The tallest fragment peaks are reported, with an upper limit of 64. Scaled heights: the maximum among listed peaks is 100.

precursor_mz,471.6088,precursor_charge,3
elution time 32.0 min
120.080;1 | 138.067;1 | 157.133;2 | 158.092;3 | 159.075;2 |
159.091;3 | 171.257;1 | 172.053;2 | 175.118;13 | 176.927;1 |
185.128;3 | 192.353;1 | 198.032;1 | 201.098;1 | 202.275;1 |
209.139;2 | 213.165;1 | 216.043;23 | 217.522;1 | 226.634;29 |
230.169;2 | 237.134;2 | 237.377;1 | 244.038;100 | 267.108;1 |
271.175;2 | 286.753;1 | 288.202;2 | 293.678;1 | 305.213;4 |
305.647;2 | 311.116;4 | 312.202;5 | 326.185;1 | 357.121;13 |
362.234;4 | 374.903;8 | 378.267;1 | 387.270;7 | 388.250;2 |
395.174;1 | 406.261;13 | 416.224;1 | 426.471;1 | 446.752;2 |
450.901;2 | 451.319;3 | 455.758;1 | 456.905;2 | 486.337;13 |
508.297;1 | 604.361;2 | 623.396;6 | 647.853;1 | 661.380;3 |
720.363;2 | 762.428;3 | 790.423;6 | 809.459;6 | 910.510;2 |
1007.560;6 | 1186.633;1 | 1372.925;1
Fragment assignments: 175.118 = y1+, 288.202 = y2+, 387.270 = y3+, 486.337 = y4+, 623.396 = y5+, 312.202 = y5++, 809.459 = y7+, 910.510 = y8+, 455.758 = y8++, 1007.560 = y9+, 406.261 = b1+, 604.361 = b3+, 661.380 = b4+, 790.423 = b5+, 158.092 = y1-NH3+, 271.175 = y2-NH3+, 446.752 = y8-H2O++, 378.267 = a1+, 762.428 = a5+, 305.213 = cleaved tag
Top hit: [+304.2071]-TPTGEHVVLR
ID confidence: 0.99
Formula: C56[13C]7H106N16[15N]2O18
Error: -4.4 ppm
Share of listed intensity explained: 29%
Cleavages seen: 9 of 9
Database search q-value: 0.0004
Protein: FAD-dependent oxidoreductase domain-containing protein 1 (Foxred1, Q3TQB2)
Location: 256-265
Protein's organism: Mus musculus
Precursor neutral mass: 1411.805 Da

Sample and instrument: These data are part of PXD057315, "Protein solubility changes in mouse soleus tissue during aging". Sample from Mus musculus. Experimental condition: run type: fraction series; material: soleus muscle; fraction: 54. Proteins were proteolysed with trypsin. These are HCD spectra acquired on Orbitrap Exploris 480.